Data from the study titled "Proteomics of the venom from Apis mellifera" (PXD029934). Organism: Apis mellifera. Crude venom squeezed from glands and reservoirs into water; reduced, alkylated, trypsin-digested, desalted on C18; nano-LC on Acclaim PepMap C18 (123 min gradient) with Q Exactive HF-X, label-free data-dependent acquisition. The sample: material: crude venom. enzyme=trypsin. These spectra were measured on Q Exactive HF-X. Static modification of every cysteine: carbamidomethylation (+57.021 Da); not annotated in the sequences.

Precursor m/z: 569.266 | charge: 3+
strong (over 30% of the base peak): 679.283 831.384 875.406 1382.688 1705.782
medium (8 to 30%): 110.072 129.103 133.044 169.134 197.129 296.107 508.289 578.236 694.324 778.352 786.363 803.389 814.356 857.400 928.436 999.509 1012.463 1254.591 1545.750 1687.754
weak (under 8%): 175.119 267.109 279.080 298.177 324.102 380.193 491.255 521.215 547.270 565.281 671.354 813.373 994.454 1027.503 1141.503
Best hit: CYKLEHPVTGCGER, probability 99%
Modified residues: only the fixed ones
Molecular formula: C71H112N22O23S2
Calculated monoisotopic mass: 1704.7712 Da
Cleavages seen: 11 of 13
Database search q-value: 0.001
Neutral mass: 1704.776 Da
Ion assignments:
ion	m/z
imm H	110.07
a1	133.04
int PV-CO	169.13
y1	175.12
int PV	197.13
int EH	267.11
a2	296.11
int PVT	298.18
b2	324.10
int LEH	380.19
int KLEH	508.29
y4	521.22
b4-H2O	547.27
b4	565.28
y5	578.24
y6	679.28
b5	694.32
y7	778.35
a6	803.39
b6-H2O	813.37
b6-NH3	814.36
b6	831.38
y8-H2O	857.40
y8	875.41
b7	928.44
y9-H2O	994.45
a8	999.51
y9	1012.46
b8	1027.50
y10	1141.50
y11	1254.59
y12	1382.69
y13	1545.75
p	1705.78